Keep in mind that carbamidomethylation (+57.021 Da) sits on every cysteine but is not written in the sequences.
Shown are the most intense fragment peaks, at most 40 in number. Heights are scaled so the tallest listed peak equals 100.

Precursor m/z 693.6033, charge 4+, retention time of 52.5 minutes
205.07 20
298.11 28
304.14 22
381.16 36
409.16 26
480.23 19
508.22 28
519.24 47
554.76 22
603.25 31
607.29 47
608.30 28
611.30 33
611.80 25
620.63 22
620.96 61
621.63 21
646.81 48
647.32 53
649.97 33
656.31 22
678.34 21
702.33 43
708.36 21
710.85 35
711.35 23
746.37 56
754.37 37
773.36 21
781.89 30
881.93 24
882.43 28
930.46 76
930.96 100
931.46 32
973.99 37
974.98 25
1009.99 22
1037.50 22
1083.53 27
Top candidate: GFGFVVFASPAEAAQAIAPHFHSIDGK [99%]
Modifications: none; Share of listed intensity explained: 62%; Cleavages seen: 17 of 26; Precursor neutral mass: 2770.384 Da
Ions assigned:
| m/z | ion |
|---|---|
| 519.24 | y5 |
| 656.31 | y6 |
| 1037.50 | y9 |
| 554.76 | y10^2 |
| 611.30 | y11^2 |
| 646.81 | y12^2 |
| 710.85 | y13^2 |
| 746.37 | y14^2 |
| 781.89 | y15^2 |
| 882.43 | y17^2 |
| 930.96 | y18^2 |
| 620.96 | y18^3 |
| 973.99 | y19^2 |
| 649.97 | y19^3 |
| 1009.99 | y20^2 |
| 1083.53 | y21^2 |
| 205.07 | b2 |
| 409.16 | b4 |
| 508.22 | b5 |
| 607.29 | b6 |
| 304.14 | b6^2 |
| 754.37 | b7 |
| 480.23 | a5 |
| 773.36 | y15-NH3^2 or y15-H2O^2 |

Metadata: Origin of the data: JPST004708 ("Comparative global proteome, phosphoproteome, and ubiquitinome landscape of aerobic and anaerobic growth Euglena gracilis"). Sample source (organism): Euglena gracilis. Experimental condition: strain: NIES-48; material: cells; treatment: anaerobic (sealed, dark, no shaking, 2 days); medium: nitrogen-free modified Cramer-Myers medium pH 3.5; extract: K-epsilon-GG ubiquitin remnant peptide enrichment; method: timsTOF HT, 60 min gradient, DDA. Digestion was done with trypsin. The fragment scans are low resolution (about ±0.5 m/z).